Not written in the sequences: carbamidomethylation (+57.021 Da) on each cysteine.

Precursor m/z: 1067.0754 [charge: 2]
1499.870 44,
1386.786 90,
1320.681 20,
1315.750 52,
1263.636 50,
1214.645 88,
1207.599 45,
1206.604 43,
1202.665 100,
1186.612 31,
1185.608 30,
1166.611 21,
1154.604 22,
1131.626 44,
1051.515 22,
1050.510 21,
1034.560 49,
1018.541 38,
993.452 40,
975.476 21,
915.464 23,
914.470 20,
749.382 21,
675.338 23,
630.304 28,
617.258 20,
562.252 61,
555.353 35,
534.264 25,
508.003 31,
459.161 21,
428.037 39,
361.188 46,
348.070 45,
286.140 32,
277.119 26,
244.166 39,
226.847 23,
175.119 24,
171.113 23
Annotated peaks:
- 1018.541: y9
- 1131.626: y10
- 1202.665: y11
- 1315.750: y12
- 1386.786: y13
- 1499.870: y14
- 171.113: b2
- 617.258: b6-17
- 914.470: b9-17
Rank 1: VAENGYIAIALNDTTEVVIK, 0.90
Modified residues: none | Molecular formula: C95H157N23O32 | Theoretical neutral mass: 2132.1365 Da | Mass error: -0.1 ppm | Backbone bonds with an ion: 7 of 19 | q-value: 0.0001 | Species: Escherichia coli | Precursor neutral mass: 2132.136 Da | Residues whose order the peaks leave open: V1-A2, E3-Y6, N12-K20

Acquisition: The sample analysed here came from Escherichia coli. The sample: material: cells. The peptides come from proteins digested with trypsin. Fragmentation was carried out by HCD.